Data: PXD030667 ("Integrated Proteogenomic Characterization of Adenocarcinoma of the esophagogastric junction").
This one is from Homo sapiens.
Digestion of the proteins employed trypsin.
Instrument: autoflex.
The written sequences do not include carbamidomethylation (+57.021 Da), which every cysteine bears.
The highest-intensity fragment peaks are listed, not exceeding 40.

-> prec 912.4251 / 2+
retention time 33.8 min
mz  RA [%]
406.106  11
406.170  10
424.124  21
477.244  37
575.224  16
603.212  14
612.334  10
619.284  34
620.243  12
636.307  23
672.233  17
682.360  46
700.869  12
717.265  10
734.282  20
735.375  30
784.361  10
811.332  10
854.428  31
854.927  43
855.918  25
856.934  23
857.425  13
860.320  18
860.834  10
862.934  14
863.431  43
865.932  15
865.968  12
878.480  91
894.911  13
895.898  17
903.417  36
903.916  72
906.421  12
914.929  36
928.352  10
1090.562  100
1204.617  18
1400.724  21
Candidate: QQS[Phospho]PVNPDPVALDAHR
Reliability: probable
Modified residues: phosphorylation on S3; Molecular formula: C74H119N24O28P; Calculated monoisotopic mass: 1822.8363 Da; Error: -0.4 ppm; Cleavages seen: 6 of 15; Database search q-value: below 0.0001; Protein's organism: Homo sapiens; Stretches of unproven order: P4-V5, P7-D8, P9-V10, A11-R16
Peak labels:
mz,ion
406.106,b3-18
424.124,b3
603.212,b5-17
620.243,b5
636.307,b6-98
682.360,y6
700.869,y13^2+
717.265,b6-17
734.282,b6
735.375,y14-98^2+
784.361,y14^2+
863.431,p-98^2+
878.480,y8
903.417,p-18^2+
903.916,p-17^2+
928.352,b8-18
1090.562,y10
1204.617,y11
1400.724,y13